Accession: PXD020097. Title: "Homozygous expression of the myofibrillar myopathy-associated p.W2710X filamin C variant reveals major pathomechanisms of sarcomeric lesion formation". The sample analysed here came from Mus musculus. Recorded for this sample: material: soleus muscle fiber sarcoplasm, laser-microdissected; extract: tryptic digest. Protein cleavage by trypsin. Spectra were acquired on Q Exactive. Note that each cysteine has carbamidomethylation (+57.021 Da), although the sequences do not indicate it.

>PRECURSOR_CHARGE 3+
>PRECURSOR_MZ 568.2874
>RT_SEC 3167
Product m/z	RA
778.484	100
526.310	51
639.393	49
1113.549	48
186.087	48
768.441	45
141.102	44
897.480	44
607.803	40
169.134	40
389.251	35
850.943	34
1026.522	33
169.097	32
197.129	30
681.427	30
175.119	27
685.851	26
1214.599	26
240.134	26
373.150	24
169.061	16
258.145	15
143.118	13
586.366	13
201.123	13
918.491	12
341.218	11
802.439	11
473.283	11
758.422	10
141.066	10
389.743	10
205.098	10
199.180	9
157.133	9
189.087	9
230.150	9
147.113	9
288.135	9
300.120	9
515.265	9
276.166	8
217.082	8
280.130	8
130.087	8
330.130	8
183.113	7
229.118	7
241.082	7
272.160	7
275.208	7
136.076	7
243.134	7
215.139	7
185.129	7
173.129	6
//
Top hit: ANFGVTSEEELHLTR, 99%
PTMs: none; Molecular formula: C73H115N21O26; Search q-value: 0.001; Protein: Ryanodine receptor 1 (Ryr1, E9PZQ0); Residues: 2663-2677; Organism: Mus musculus
Peak assignments: {"175.119": "y1", "276.166": "y2", "389.251": "y3", "526.310": "y4", "639.393": "y5", "768.441": "y6", "897.480": "y7", "1026.522": "y8", "1113.549": "y9", "1214.599": "y10", "607.803": "y10++", "685.851": "y12++", "186.087": "b2", "169.061": "b2-NH3", "373.150": "b4-NH3", "173.129": "VT-CO internal", "183.113": "VT-H2O internal", "189.087": "TS internal", "197.129": "LT-H2O internal", "201.123": "VT internal", "205.098": "FG internal", "215.139": "LT internal", "217.082": "SE internal", "240.134": "GVT-H2O internal", "243.134": "EL internal", "258.145": "GVT internal"}